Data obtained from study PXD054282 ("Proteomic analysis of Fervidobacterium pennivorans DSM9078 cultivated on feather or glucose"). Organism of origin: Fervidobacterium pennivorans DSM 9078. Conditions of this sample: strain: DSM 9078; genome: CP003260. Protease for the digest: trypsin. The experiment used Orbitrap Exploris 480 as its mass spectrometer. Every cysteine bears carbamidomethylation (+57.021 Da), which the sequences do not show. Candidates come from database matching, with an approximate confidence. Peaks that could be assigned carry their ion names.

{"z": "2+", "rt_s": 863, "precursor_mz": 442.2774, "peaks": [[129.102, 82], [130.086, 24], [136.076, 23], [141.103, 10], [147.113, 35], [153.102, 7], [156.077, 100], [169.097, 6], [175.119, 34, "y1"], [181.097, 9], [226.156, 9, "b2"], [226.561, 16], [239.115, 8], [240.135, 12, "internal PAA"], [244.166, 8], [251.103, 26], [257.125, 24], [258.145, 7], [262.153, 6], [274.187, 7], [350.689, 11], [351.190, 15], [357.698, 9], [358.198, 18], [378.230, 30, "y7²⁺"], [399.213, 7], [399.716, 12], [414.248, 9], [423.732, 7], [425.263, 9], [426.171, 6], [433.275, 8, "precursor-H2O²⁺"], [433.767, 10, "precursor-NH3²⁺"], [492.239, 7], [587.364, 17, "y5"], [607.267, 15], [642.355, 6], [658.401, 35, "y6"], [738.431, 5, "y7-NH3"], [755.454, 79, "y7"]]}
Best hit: KPAAVNKR - high
Modified residues: none
Monoisotopic mass: 882.5399 Da
Precursor mass error: +0.4 ppm
Explained intensity: 31%
Cleavages seen: 4 of 7
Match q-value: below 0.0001
Protein match: Probable tRNA sulfurtransferase (thiI, H9UAT2)
Protein positions: 35-42
Measured neutral mass: 882.540 Da
Order not shown by the fragments: A4-K7